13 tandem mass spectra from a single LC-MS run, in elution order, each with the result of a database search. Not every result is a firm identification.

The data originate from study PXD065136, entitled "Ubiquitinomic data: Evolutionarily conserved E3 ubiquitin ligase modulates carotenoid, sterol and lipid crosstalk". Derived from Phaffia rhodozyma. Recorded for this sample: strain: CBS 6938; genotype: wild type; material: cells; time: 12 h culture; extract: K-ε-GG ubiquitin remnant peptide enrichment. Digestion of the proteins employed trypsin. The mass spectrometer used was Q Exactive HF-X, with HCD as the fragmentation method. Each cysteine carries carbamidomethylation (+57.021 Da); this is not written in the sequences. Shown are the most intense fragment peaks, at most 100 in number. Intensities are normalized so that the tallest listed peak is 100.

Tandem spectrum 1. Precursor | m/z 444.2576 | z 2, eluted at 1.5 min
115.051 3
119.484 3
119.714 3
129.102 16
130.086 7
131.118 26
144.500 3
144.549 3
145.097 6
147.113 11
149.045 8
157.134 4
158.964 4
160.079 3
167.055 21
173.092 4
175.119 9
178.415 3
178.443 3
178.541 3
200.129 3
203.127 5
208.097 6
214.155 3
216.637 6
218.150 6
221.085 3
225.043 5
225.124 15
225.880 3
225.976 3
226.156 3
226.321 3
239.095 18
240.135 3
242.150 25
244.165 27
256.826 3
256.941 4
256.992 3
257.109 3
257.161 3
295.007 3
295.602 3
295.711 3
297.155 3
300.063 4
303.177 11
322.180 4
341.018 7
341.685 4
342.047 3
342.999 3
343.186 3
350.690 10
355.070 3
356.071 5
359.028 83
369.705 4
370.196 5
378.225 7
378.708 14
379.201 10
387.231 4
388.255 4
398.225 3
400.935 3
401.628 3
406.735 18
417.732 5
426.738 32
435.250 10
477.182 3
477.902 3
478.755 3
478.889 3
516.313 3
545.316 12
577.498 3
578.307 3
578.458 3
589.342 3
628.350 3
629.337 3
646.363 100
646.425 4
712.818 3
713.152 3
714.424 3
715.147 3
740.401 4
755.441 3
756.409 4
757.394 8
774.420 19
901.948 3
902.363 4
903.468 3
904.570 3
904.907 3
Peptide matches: unassigned

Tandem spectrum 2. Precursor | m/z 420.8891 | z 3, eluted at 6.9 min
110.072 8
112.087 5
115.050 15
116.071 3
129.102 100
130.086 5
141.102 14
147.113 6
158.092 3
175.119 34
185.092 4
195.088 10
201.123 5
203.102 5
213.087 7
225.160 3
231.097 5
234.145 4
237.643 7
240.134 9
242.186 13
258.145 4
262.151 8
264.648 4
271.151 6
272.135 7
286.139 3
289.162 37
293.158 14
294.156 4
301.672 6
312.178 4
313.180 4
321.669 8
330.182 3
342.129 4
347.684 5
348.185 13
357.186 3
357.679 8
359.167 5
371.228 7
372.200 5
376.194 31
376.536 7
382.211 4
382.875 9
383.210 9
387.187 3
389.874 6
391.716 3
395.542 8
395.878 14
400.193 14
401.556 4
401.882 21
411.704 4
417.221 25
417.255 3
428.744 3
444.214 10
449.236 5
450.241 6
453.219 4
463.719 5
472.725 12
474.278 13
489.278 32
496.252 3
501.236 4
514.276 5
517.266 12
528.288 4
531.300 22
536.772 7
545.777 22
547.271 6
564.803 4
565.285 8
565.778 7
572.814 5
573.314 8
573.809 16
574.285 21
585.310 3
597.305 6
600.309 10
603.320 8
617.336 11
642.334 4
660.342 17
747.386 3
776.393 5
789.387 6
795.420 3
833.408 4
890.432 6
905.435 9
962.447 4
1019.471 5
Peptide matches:
1. LKETEEK[+114.0429]NR - 0.99
Calculated monoisotopic mass: 1259.6470 Da
Precursor mass error: -1.2 ppm
Protein match: Inorganic phosphate transporter (A0A0F7SEH5)
Location: 694-702
Protein's organism: Phaffia rhodozyma
Order taken from the database: none
Fragment assignments: 175.119 (y1+ +R) | 289.162 (y2+ +N) | 531.300 (y3+ +K[+114.0429]) | 660.342 (y4+ +E) | 789.387 (y5+ +E) | 890.432 (y6+ +T) | 1019.471 (y7+ +E) | 574.285 (y8++ +K) | 242.186 (b2+ +LK) | 371.228 (b3+ +E) | 158.092 (y1-NH3+) | 271.151 (y2-H2O+) | 272.135 (y2-NH3+) | 514.276 (y3-NH3+) | 642.334 (y4-H2O+) | 321.669 (y4-H2O++) | 501.236 (y7-H2O++) | 565.285 (y8-H2O++) | 565.778 (y8-NH3++) | 225.160 (b2-NH3+) | 112.087 (Imm-R-NH3)

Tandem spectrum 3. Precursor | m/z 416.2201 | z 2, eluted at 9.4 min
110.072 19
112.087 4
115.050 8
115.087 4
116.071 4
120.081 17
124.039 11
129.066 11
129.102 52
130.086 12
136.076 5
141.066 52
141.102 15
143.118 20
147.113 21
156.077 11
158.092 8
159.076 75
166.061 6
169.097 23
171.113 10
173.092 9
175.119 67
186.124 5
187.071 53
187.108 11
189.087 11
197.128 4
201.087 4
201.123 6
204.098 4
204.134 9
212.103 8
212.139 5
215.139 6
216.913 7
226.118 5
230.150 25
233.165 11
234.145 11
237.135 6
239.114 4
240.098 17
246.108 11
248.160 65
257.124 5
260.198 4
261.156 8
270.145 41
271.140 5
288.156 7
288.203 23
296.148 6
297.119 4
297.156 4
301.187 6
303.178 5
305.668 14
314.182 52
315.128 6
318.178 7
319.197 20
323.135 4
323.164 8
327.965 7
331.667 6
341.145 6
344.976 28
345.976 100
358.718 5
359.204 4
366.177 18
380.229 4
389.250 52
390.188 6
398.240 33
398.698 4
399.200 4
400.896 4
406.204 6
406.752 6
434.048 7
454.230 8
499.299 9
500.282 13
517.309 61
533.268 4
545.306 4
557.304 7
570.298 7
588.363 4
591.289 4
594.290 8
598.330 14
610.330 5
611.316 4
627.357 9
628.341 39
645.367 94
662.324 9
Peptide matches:
1. GEQQTLR - 0.85
2. other - 0.15
Calculated monoisotopic mass: 830.4246 Da
Precursor mass error: +1.2 ppm
Order taken from the database: G1-E2
Fragment assignments: 175.119 (y1+ +R) | 288.203 (y2+ +L) | 389.250 (y3+ +T) | 517.309 (y4+ +Q) | 645.367 (y5+ +Q) | 187.071 (b2+ +GE) | 315.128 (b3+ +Q) | 158.092 (y1-NH3+) | 499.299 (y4-H2O+) | 500.282 (y4-NH3+) | 627.357 (y5-H2O+) | 628.341 (y5-NH3+) | 314.182 (y5-H2O++) | 297.119 (b3-H2O+) | 159.076 (a2+) | 112.087 (Imm-R-NH3)

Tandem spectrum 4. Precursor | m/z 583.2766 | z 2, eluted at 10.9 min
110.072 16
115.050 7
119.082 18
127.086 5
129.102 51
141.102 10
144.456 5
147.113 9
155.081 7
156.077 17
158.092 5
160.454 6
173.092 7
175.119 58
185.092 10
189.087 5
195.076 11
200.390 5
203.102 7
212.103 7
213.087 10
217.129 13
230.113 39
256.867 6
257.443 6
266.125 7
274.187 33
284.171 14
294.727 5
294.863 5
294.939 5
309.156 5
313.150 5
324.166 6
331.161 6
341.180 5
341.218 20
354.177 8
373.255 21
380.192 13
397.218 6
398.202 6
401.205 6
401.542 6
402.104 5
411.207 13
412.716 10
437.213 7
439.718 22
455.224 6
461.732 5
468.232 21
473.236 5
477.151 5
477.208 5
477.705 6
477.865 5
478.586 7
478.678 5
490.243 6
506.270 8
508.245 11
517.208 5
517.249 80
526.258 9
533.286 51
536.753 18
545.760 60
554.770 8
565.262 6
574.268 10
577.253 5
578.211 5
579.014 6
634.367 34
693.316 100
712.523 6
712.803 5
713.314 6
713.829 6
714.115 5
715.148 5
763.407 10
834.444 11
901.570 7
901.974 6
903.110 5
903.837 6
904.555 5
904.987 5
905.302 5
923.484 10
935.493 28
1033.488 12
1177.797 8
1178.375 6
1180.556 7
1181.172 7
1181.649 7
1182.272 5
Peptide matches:
1. ETK[+114.0429]CCVVR - 0.95
Calculated monoisotopic mass: 1164.5380 Da
Precursor mass error: +0.6 ppm
Protein match: Proteasome subunit beta (A0A0F7SQU6)
Location: 251-258
Protein's organism: Phaffia rhodozyma
Order taken from the database: E1-T2
Fragment assignments: 175.119 (y1+ +R) | 274.187 (y2+ +V) | 373.255 (y3+ +V) | 533.286 (y4+ +C) | 693.316 (y5+ +C) | 468.232 (y6++ +K[+114.0429]) | 473.236 (b3+ +ETK[+114.0429]) | 158.092 (y1-NH3+) | 213.087 (b2-H2O+) | 455.224 (b3-H2O+) | 203.102 (a2+) | 574.268 (precursor-H2O++)

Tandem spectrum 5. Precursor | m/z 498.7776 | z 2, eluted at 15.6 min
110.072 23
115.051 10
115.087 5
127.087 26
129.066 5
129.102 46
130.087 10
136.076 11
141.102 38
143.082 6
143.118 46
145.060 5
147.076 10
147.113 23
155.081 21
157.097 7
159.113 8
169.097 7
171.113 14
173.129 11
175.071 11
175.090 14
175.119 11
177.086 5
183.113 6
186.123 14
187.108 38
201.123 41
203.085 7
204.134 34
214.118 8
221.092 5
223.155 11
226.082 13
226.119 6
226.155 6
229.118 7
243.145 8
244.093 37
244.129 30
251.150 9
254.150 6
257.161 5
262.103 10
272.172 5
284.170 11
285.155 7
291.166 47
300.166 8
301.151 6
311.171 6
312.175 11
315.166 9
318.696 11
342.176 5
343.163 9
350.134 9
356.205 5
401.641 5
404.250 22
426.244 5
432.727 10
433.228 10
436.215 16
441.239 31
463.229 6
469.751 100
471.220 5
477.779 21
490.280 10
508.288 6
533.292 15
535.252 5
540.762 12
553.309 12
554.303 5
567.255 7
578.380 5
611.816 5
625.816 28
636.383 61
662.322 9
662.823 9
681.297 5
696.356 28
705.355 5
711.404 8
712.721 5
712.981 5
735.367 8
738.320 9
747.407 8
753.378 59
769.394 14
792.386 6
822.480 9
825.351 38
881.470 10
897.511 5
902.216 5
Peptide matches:
1. SSSVPLAAHK - 0.75
2. other - 0.25
Fragment assignments: 147.113 (y1+ +K) | 284.170 (y2+ +H) | 426.244 (y4+ +AA) | 636.383 (y6+ +PL) | 318.696 (y6++) | 822.480 (y8+ +SV) | 175.071 (b2+ +SS) | 262.103 (b3+ +S) | 129.102 (y1-H2O+) | 130.087 (y1-NH3+) | 244.093 (b3-H2O+) | 343.163 (b4-H2O+) | 147.076 (a2+) | 110.072 (Imm-H)

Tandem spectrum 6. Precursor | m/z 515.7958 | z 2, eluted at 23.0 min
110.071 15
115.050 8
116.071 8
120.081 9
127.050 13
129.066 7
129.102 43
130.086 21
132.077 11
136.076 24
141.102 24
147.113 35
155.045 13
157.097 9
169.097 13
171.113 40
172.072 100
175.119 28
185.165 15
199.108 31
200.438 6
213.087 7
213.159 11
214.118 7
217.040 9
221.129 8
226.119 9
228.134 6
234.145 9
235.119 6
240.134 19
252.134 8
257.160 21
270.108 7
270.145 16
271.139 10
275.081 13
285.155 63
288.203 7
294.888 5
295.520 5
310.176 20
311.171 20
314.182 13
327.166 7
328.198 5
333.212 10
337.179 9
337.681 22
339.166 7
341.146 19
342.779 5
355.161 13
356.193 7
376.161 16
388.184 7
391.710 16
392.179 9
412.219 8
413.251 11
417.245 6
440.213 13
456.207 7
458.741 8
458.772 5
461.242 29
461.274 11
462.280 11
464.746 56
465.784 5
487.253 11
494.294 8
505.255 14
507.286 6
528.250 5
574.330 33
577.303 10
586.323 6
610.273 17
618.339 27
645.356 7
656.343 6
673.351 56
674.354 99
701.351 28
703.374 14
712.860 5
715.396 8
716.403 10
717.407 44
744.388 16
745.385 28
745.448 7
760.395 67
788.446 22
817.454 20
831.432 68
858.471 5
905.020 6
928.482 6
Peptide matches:
1. K[+114.0429]AVILCGR - 0.85
2. other - 0.15
Calculated monoisotopic mass: 1029.5753 Da
Precursor mass error: +1.7 ppm
Protein match: White collar 1 protein (A0A0F7SES9)
Location: 650-657
Protein's organism: Phaffia rhodozyma
Order taken from the database: L5-G7
Fragment assignments: 175.119 (y1+ +R) | 505.255 (y4+ +LCG) | 618.339 (y5+ +I) | 717.407 (y6+ +V) | 788.446 (y7+ +A) | 314.182 (b2+ +K[+114.0429]A) | 413.251 (b3+ +V) | 507.286 (precursor-NH3++)
Probable second peptide in the scan: GNLAPDGAVSK (2+, m/z 514.77): 147.113 (y1+) | 172.072 (b2+) | 234.145 (y2+) | 285.155 (b3+) | 333.212 (y3+) | 356.193 (b4+) | 461.274 (y5+) | 673.351 (y7+) | 744.388 (y8+)

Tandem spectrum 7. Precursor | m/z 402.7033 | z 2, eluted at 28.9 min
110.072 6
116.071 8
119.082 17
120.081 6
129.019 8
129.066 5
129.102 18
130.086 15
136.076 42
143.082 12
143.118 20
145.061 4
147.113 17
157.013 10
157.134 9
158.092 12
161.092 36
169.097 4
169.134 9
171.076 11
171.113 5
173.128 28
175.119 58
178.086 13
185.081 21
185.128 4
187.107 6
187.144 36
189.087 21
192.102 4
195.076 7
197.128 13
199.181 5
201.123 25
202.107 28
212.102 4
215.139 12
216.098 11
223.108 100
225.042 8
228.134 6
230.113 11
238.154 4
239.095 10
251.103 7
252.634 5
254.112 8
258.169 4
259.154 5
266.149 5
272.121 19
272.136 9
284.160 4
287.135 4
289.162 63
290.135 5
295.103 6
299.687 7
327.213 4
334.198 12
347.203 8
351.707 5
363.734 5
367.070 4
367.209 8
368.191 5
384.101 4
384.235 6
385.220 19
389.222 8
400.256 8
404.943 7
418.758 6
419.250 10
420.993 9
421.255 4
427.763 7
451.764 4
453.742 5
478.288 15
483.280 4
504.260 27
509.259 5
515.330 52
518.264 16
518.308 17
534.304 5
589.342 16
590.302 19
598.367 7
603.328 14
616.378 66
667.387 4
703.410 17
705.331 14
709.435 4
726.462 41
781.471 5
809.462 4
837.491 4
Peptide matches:
1. VDGWATR - 0.70
2. other - 0.30
Fragment assignments: 175.119 (y1+ +R) | 347.203 (y3+ +AT) | 590.302 (y5+ +GW) | 705.331 (y6+ +D) | 272.121 (b3+ +VDG) | 158.092 (y1-NH3+) | 254.112 (b3-H2O+) | 187.107 (a2+)

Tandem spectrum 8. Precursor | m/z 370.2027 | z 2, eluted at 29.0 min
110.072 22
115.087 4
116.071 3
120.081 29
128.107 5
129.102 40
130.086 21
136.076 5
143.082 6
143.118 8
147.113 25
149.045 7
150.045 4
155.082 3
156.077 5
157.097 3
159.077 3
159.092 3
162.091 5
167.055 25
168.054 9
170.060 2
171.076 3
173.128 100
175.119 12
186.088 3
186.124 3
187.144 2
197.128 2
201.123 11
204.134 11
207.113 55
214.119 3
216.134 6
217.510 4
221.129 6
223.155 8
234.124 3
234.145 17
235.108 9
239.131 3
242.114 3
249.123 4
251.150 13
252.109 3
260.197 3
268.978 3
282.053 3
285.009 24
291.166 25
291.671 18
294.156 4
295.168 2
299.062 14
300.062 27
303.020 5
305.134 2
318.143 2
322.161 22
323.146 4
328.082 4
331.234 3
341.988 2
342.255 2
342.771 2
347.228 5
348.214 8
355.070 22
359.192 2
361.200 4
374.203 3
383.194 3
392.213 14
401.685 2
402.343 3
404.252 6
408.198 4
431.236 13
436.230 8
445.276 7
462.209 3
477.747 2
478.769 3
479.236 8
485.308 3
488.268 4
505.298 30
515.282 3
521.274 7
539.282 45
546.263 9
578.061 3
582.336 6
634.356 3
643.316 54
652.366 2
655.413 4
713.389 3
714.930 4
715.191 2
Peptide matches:
1. SIFTSGK - 0.98
Calculated monoisotopic mass: 738.3912 Da
Precursor mass error: -0.5 ppm
Protein match: Nuclear pore complex, Nup214/CAN component (A0A0F7SVL6)
Location: 1285-1291
Protein's organism: Phaffia rhodozyma
Order taken from the database: none
Fragment assignments: 147.113 (y1+ +K) | 204.134 (y2+ +G) | 291.166 (y3+ +S) | 392.213 (y4+ +T) | 539.282 (y5+ +F) | 652.366 (y6+ +I) | 201.123 (b2+ +SI) | 129.102 (y1-H2O+) | 130.086 (y1-NH3+) | 186.124 (y2-H2O+) | 374.203 (y4-H2O+) | 521.274 (y5-H2O+) | 634.356 (y6-H2O+) | 173.128 (a2+) | 361.200 (precursor-H2O++) | 120.081 (Imm-F)

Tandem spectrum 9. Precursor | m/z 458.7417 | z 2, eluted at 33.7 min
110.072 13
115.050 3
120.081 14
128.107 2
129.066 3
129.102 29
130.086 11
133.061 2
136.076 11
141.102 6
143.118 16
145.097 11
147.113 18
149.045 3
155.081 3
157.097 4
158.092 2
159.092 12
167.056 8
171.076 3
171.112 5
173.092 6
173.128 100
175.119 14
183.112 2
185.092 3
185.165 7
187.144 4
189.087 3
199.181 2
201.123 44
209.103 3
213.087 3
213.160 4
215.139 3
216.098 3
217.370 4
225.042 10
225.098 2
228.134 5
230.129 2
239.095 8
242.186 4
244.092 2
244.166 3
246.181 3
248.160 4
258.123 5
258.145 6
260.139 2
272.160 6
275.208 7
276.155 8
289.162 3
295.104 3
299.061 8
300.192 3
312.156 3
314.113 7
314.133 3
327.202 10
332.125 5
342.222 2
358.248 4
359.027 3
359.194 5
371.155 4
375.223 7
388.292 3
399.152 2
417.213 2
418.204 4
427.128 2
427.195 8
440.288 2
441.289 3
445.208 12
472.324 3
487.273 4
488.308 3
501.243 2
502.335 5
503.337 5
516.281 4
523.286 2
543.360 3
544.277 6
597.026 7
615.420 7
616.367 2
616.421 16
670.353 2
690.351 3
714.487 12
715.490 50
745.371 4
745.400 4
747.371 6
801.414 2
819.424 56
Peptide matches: unknown
Several fragments fit a peptide of similar m/z: TVVLNLKK (2+, m/z 457.81): 147.113 (y1+) | 201.123 (b2+) | 275.208 (y2+) | 300.192 (b3+) | 388.292 (y3+) | 502.335 (y4+) | 615.420 (y5+) | 714.487 (y6+)

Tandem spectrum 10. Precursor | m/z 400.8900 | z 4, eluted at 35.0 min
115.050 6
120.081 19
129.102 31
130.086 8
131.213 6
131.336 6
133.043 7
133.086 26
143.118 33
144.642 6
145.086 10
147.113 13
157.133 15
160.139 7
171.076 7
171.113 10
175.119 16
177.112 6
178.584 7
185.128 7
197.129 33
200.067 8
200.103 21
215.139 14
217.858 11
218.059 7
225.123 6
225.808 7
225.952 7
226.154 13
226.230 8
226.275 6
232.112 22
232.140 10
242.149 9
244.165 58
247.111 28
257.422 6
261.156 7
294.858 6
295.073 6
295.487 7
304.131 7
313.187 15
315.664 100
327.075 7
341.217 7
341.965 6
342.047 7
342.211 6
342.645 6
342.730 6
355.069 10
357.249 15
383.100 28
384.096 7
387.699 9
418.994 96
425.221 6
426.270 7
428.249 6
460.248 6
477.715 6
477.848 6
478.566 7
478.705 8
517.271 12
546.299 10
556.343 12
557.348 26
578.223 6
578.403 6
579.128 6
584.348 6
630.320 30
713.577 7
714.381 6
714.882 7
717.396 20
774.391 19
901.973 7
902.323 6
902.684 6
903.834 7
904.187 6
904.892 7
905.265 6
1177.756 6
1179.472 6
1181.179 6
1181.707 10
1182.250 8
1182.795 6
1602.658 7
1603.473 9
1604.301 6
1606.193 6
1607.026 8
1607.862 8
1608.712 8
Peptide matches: no reliable match

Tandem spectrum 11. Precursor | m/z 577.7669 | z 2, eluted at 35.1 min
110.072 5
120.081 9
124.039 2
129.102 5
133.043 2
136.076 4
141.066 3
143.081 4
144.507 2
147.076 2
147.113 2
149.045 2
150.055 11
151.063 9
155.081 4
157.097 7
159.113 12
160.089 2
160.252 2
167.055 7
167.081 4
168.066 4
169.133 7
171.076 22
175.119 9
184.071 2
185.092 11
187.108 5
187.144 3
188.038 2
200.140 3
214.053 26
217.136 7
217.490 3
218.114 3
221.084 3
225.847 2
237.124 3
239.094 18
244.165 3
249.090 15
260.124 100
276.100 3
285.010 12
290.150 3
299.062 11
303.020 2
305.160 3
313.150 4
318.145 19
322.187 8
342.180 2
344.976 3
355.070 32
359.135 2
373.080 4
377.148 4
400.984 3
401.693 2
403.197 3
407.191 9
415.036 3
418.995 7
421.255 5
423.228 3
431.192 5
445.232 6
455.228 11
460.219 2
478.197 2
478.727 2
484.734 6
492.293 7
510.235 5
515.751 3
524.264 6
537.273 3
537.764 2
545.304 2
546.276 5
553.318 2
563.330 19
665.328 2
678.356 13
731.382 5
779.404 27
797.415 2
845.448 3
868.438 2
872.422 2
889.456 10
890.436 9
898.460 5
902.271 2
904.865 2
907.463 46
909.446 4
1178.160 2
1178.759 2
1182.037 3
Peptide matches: not identified

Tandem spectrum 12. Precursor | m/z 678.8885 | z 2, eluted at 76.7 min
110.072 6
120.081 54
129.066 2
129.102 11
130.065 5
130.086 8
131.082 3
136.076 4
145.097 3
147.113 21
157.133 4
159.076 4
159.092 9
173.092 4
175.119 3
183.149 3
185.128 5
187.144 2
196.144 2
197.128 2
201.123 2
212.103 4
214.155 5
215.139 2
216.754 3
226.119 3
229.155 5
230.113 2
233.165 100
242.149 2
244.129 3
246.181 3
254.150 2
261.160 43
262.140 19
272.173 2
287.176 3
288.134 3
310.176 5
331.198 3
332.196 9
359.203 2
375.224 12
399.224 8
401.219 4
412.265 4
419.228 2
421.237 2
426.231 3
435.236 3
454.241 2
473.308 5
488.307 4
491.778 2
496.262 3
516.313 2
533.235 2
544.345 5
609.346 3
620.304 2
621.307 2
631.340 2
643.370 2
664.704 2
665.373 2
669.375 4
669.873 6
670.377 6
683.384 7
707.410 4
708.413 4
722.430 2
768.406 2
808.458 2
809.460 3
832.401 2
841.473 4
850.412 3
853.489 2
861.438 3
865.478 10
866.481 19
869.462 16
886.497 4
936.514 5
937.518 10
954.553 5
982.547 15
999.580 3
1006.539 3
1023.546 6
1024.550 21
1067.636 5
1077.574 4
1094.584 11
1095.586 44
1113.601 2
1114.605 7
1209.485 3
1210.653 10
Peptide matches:
1. RLAAPSSWLLDK - 0.75
2. other - 0.25
Fragment assignments: 147.113 (y1+ +K) | 262.140 (y2+ +D) | 375.224 (y3+ +L) | 488.307 (y4+ +L) | 412.265 (b4+) | 683.384 (b7+ +PSS) | 869.462 (b8+ +W) | 435.236 (b8++) | 982.547 (b9+ +L) | 491.778 (b9++) | 1210.653 (b11+ +LD) | 129.102 (y1-H2O+) | 130.086 (y1-NH3+) | 244.129 (y2-H2O+) | 665.373 (b7-H2O+) | 426.231 (b8-H2O++) | 841.473 (a8+) | 954.553 (a9+) | 670.377 (precursor-NH3++) | 159.092 (Imm-W)

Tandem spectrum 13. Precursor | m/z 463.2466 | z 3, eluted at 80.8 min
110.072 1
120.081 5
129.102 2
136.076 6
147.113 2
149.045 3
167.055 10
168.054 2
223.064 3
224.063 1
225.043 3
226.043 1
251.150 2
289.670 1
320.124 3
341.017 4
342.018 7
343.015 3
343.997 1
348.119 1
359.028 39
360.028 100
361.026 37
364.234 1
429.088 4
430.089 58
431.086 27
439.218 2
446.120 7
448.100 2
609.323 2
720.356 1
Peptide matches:
1. FKDIFQGIYEK - 0.65
2. other - 0.35
Fragment assignments: 147.113 (y1+ +K) | 439.218 (y3+ +YE) | 609.323 (y5+ +GI) | 129.102 (y1-H2O+) | 720.356 (y6-NH3+) | 120.081 (Imm-F) | 136.076 (Imm-Y)